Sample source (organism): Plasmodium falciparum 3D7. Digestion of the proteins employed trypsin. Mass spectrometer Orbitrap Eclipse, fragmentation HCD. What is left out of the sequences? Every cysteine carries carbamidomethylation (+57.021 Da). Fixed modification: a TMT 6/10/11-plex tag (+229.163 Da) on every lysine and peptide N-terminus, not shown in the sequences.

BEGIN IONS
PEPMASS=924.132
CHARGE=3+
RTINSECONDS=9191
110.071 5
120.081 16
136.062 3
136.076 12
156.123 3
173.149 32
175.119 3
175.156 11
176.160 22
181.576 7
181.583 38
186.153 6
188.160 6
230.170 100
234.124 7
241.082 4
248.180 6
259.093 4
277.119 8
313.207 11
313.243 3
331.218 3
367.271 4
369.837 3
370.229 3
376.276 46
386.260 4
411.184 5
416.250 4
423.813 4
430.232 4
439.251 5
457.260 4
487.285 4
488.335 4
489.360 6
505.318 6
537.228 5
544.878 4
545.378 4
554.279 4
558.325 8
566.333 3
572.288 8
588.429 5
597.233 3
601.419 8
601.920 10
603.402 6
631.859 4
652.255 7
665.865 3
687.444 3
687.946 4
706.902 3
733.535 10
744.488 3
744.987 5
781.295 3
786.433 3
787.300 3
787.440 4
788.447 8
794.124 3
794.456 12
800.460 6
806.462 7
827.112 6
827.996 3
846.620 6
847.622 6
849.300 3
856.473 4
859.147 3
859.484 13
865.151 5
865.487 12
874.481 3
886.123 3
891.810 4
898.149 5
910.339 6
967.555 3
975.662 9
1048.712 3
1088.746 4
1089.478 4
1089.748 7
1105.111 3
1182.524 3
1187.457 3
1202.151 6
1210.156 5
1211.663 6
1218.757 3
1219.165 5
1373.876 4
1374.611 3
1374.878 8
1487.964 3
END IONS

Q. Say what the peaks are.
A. 376.276 y(1) +K | 733.535 y(2) +K | 367.271 y(2)²⁺ | 846.620 y(3) +I | 423.813 y(3)²⁺ | 975.662 y(4) +E | 488.335 y(4)²⁺ | 1088.746 y(5) +L | 544.878 y(5)²⁺ | 601.419 y(6)²⁺ +I | 1373.876 y(8) +GD | 687.444 y(8)²⁺ | 411.184 b(1) +T(ph) | 370.229 b(2)-H3PO4 | 537.228 b(3)-H3PO4 | 652.255 b(4)-H3PO4 | 781.295 b(5)-H3PO4 | 910.339 b(6)-H3PO4 | 120.081 imm. F | 230.170 tag ion | 545.378 y(5)²⁺ M+1 | 601.920 y(6)²⁺ M+1 | 687.946 y(8)²⁺ M+1 | 847.622 y(3) M+1

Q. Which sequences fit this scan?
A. T(ph)GS(ph)DEEFEIGDILEIKK
P(correct): 99%

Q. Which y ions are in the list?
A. y1, y2, y3, y4, y5, y6 and y8.

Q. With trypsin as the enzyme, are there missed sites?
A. 1 left uncut: after K16.

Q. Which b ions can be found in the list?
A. b1.

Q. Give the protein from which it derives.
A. Heterochromatin protein 1 (PF3D7_1220900, Q8I5K4), residues 2 to 18.